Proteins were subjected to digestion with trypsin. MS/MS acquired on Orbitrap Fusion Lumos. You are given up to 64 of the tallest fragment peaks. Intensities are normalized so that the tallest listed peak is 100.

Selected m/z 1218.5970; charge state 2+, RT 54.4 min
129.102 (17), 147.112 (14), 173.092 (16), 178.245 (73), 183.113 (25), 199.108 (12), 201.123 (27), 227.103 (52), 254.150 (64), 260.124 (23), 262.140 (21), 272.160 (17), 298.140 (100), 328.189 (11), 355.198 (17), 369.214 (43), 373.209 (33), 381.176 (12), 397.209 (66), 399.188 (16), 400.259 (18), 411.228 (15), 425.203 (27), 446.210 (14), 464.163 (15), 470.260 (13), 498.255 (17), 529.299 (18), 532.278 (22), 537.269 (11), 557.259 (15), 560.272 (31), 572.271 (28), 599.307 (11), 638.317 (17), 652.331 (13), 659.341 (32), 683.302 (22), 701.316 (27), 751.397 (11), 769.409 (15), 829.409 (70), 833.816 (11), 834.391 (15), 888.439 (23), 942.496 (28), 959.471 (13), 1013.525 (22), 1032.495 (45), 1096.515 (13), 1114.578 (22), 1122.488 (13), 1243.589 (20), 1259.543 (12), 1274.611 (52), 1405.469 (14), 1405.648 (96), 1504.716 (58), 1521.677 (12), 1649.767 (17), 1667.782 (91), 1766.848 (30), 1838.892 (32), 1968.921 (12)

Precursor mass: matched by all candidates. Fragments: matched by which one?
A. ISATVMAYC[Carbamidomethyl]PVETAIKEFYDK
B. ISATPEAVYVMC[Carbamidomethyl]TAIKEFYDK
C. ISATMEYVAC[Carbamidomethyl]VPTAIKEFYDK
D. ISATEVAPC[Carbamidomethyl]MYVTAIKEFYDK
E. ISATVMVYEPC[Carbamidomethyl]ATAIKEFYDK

Answer: B

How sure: near certain
Peak annotations: y1-H2O 129.10, y1 147.11, int(AT) 173.09, b2-H2O 183.11, int(TP) 199.11, b2 201.12, int(PE) 227.10, b3-H2O 254.15, int(SAT) 260.12, y2 262.14, b3 272.16, int(PEA) 298.14, b4-H2O 355.20, b4 373.21, int(PEAV) 397.21, int(ATPE) 399.19, y3 425.20, int(C[Carbamidomethyl]TAI) 446.21, int(MC[Carbamidomethyl]TA) 464.16, b5 470.26, int(PEAVY) 560.27, y4 572.27, b6 599.31, b7-H2O 652.33, int(PEAVYV) 659.34, y5-H2O 683.30, y5 701.32, b8-H2O 751.40, b8 769.41, y6 829.41, y13++ 834.39, y7 942.50, y8 1013.53, y17++ 1032.50, y9 1114.58, y10 1274.61, y11 1405.65, y12 1504.72, y13-H2O 1649.77, y13 1667.78, y14 1766.85